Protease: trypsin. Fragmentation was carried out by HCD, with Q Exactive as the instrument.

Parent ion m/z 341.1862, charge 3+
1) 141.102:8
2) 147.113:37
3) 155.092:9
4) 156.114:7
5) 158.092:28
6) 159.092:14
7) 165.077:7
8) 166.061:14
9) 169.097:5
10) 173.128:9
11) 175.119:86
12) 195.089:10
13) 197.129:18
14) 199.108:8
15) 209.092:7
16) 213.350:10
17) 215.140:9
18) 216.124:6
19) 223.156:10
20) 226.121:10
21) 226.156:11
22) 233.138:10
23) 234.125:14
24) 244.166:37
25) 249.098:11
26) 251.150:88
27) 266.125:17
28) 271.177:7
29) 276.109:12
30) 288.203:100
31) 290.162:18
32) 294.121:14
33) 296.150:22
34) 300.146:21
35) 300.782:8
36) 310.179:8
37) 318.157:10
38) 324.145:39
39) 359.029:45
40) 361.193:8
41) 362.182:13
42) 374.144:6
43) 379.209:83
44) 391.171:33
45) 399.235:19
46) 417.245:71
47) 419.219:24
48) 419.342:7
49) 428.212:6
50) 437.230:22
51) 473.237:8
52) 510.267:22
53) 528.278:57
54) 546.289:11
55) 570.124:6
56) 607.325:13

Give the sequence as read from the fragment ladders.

The precursor sits at m/z 341.1862 with charge 3+, so the neutral mass is 1020.537 Da.

y-ion ladder, read starting at the C-terminus, from H2O plus a proton (19.018):
y1 175.119: +156.101 = R
y2 288.203: +113.084 = L/I
y3 417.245: +129.042 = E
y4 546.289: +129.044 = E
From the final y ion to the whole peptide (MH+): 475.26 = a gap, not read here

b fragments, read from the N-terminus, starting with one proton (1.007):
b2 251.150: +250.143 = a gap (could be H + L/I, in either order)
b3 379.209: +128.059 = Q

Across the two ladders, b 379.209 to the complement of y 546.289: 97.05 = P

So far the sequence reads (250.143 Da)QPEELR, with masses in place of the unread parts. L stands for leucine or isoleucine, which have the same mass.

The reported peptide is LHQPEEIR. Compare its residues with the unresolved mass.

- LH: calculated 250.143, observed 250.143
Total: 1020.535 Da calculated, 1020.537 Da from the precursor.

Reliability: 0.99
Peak identities: 288.203 y2+ | 251.150 b2+ | 175.119 y1+ | 379.209 b3+ | 417.245 y3+ | 528.278 y4-H2O+ | 158.092 y1-NH3+ | 399.235 y3-H2O+ | 266.125 int HQ | 362.182 b3-NH3+ | 546.289 y4+ | 223.156 a2+ | 233.138 b2-H2O+ | 226.121 int QP | 271.177 y2-NH3+